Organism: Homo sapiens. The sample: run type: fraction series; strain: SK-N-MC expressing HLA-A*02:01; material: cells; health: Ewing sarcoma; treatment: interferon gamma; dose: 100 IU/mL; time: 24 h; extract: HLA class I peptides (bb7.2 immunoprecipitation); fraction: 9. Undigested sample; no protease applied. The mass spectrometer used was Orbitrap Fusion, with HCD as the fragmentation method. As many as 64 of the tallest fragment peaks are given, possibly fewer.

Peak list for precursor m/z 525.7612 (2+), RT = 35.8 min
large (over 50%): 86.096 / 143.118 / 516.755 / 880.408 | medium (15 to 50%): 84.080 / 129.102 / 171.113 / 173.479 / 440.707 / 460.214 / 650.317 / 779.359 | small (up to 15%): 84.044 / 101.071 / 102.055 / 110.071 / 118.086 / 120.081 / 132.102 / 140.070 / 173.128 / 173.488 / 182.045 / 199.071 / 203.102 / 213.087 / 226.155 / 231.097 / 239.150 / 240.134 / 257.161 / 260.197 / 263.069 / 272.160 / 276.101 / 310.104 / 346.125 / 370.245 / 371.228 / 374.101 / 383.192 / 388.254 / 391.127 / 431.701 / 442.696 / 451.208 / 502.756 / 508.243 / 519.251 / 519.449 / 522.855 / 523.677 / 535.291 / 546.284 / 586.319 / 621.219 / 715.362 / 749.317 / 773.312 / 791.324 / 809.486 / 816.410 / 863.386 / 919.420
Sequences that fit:
- GLTEDM(ox)QKL | confident, 99%
PTMs: oxidation on M6
Molecular formula: C43H75N11O17S
Monoisotopic mass: 1049.5063 Da
Explained intensity: 78%
Backbone bonds with an ion: 7 of 8
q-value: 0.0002
Protein match: Uncharacterized protein CXorf38 (CXorf38, Q8TB03)
Residues: 288-296
Taxon: Homo sapiens
Order not fixed by the main ion series: G1-L2
Assigned peaks:
ion	m/z
imm. E-H2O	84.044
imm. K-NH3	84.080
imm. L/I	86.096
imm. Q	101.071
imm. E	102.055
y1	132.102
a2	143.118
b2	171.113
internal TE-CO	203.102
internal TE-H2O	213.087
internal TE	231.097
internal QK	257.161
y2	260.197
internal DM(ox)	263.069
b3	272.160
internal M(ox)Q	276.101
internal TED	346.125
y3-H2O	370.245
y3-NH3	371.228
b4-H2O	383.192
y3	388.254
internal DM(ox)Q	391.127
y7-H2O++	431.701
y7++	440.707
b8-H2O++	451.208
b8++	460.214
parent-H2O++	516.755
y4	535.291
y5-CH4SO	586.319
y5	650.317
y6-CH4SO	715.362
b7-H2O	773.312
y6	779.359
b7	791.324
y7-CH4SO	816.410
y7-NH3	863.386
y7	880.408
b8	919.420